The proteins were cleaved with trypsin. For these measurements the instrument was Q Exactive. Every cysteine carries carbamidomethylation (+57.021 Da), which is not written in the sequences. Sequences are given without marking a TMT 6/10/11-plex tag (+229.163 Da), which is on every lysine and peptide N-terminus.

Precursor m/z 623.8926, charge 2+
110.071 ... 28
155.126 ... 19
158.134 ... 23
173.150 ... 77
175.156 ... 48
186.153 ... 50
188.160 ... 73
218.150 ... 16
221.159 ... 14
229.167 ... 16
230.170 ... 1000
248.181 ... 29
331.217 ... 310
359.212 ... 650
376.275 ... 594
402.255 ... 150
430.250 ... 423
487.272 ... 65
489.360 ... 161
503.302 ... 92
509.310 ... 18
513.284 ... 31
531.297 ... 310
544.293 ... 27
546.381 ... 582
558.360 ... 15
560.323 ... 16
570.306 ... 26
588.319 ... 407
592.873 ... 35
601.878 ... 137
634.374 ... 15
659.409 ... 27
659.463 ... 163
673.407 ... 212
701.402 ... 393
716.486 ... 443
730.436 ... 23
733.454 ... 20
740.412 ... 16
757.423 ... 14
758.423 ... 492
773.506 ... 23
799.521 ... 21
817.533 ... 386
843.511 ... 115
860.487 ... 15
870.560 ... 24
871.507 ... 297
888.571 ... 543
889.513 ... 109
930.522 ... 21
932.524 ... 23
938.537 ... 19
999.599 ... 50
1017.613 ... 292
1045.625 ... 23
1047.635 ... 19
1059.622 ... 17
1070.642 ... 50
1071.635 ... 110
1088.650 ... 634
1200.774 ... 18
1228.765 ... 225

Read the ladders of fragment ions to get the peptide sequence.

Charge 2+ and m/z 623.8926 put the neutral mass of the precursor at 1245.771 Da.

y ions in order from the C-terminus, measured from water plus a proton (19.018):
y1 376.275: +357.257 = K(+229.16)
y2 489.360: +113.085 = L/I
y3 546.381: +57.021 = G
y4 659.463: +113.082 = L/I
y5 716.486: +57.023 = G
y6 817.533: +101.047 = T
y7 888.571: +71.038 = A
Mass difference, last y ion to MH+: 358.21 = E with the terminal +229.16

Beginning at a proton (1.007), read the b ions from the N-terminus:
b1 359.212: +358.205 = E with the terminal +229.16
b2 430.250: +71.038 = A
b3 531.297: +101.047 = T
b4 588.319: +57.022 = G
b5 701.402: +113.083 = L/I
b6 758.423: +57.021 = G
b7 871.507: +113.084 = L/I
Delta (MH+ - H2O - last b): 357.26 = K(+229.16)

EATGLGLK, calculated mass 1245.770 Da, is the peptide that was matched. The ladders do not distinguish L from I.

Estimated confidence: 99%
Marked peaks: {"whole tag": 230.17, "a1": 331.22, "b1": 359.21, "y1": 376.28, "a2": 402.26, "b2": 430.25, "y2": 489.36, "a3": 503.30, "b3-18": 513.28, "b3": 531.30, "y3": 546.38, "a4": 560.32, "b4-18": 570.31, "b4": 588.32, "y4": 659.46, "a5": 673.41, "b5": 701.40, "y5": 716.49, "b6-18": 740.41, "b6": 758.42, "y6-18": 799.52, "y6": 817.53, "a7": 843.51, "y7-18": 870.56, "b7": 871.51, "y7": 888.57}